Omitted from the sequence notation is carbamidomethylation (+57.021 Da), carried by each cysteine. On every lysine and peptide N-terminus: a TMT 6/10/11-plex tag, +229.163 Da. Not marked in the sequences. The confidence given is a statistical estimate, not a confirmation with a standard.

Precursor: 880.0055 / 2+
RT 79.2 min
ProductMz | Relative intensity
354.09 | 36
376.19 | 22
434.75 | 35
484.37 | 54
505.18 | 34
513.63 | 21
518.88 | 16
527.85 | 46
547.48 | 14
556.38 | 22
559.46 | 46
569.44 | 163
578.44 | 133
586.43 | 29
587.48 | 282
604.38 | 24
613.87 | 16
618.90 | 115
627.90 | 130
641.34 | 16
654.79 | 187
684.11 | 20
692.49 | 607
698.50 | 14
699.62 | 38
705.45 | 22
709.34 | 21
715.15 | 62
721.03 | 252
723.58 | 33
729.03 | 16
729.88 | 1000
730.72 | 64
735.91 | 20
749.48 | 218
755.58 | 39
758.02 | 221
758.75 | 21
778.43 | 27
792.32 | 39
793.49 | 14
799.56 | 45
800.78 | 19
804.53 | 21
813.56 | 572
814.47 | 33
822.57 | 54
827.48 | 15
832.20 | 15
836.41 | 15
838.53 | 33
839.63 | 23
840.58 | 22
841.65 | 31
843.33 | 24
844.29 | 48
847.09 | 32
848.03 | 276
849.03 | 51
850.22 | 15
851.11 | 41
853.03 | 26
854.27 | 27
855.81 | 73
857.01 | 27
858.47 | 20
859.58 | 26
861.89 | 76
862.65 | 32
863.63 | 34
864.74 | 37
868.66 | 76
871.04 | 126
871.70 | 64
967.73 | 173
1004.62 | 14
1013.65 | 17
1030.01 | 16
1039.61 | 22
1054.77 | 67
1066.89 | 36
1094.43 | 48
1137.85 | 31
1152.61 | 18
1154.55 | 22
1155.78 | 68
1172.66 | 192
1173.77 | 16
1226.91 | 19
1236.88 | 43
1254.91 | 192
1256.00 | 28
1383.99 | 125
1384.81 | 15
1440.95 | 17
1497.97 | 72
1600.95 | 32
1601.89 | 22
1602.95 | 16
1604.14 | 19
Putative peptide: KPALVSTVEGGQD - 99%
PTMs: only the fixed ones | Elemental formula: C71[13C]8H133N17[15N]2O25 | Calculated monoisotopic mass: 1757.9929 Da | Cleavages seen: 11 of 12 | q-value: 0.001 | Organism: Homo sapiens | Neutral mass: 1757.996 Da | Peptide ends: one end was not made by the enzyme
Explained peaks: b9^2 692.49; b12^2 813.56; b1 587.48; b10^2 721.03; b11^2 749.48; b8 1254.91; y12 1172.66; b5 967.73; b7-H2O^2 569.44; b7^2 578.44; b8^2 627.90; p-H2O^2 871.04; b9 1383.99; b4 868.66; b11 1497.97; b7 1155.78; b6 1054.77; a1 559.46; b8-H2O 1236.88; y8 792.32; b3 755.58; y5 505.18; b7-H2O 1137.85; b8 M+1 1256.00; y6 604.38; y4 376.19; y12-H2O 1154.55; y7 705.45; b10 1440.95; y12 M+1 1173.77; b9 M+1 1384.81; y8 M+1 793.49

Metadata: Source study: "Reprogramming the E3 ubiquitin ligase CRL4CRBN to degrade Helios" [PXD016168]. Sampled organism(s): Homo sapiens. The digest was prepared with trypsin. Acquired on Orbitrap Fusion Lumos with CID. Fragment tolerance: 0.5 m/z.